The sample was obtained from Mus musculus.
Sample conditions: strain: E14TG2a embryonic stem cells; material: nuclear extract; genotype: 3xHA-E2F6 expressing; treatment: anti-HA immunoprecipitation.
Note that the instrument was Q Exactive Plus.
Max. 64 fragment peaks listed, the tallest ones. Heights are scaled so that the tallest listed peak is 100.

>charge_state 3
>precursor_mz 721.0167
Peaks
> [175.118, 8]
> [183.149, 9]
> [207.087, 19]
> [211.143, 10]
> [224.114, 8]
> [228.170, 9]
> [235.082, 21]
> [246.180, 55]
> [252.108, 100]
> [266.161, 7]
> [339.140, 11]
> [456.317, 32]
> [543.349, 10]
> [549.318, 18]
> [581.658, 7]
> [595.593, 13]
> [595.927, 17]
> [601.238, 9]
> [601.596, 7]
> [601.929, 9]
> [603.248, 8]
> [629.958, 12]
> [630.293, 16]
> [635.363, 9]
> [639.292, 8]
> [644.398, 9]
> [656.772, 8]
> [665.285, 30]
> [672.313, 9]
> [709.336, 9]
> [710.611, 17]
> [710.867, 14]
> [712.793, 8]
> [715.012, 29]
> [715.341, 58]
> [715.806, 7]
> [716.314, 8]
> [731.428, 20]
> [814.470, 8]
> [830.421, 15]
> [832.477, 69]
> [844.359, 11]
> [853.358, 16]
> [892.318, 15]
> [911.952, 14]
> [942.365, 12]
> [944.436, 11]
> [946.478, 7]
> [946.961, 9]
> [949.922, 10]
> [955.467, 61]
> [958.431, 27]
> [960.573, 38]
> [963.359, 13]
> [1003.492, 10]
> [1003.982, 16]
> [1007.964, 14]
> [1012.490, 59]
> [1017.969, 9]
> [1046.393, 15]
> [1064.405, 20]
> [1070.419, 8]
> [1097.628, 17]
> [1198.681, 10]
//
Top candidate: HNSYTC[Carbamidomethyl]EATHKTSTSPIVK [99%]
PTMs: carbamidomethylation on C6; Molecular formula: C91H145N27O32S; Protein's organism: Mus musculus; Measured neutral mass: 2160.028 Da; Residues whose order the peaks leave open: C6-E7, P16-I17
Peak labels: 246.180: y2+, 456.317: y4+, 543.349: y5+, 644.398: y6+, 731.428: y7+, 832.477: y8+, 960.573: y9+, 1097.628: y10+, 549.318: y10++, 1198.681: y11+, 635.363: y12++, 830.421: y15++, 911.952: y16++, 955.467: y17++, 1012.490: y18++, 252.108: b2+, 339.140: b3+, 603.248: b5+, 892.318: b7+, 963.359: b8+, 1064.405: b9+, 601.238: b10++, 665.285: b11++, 715.806: b12++, 853.358: b15++, 958.431: b17++, 1007.964: b18++, 228.170: y2-H2O+, 814.470: y8-H2O+, 946.961: y17-NH3++, 1003.492: y18-H2O++, 1003.982: y18-NH3++, 235.082: b2-NH3+, 1046.393: b9-H2O+, 656.772: b11-NH3++, 844.359: b15-H2O++, 949.922: b17-NH3++, 224.114: a2+, 715.012: precursor-H2O+++, 715.341: precursor-NH3+++, 183.149: int. PI-CO, 211.143: int. PI, 266.161: int. HK, 716.314: b12++ 13C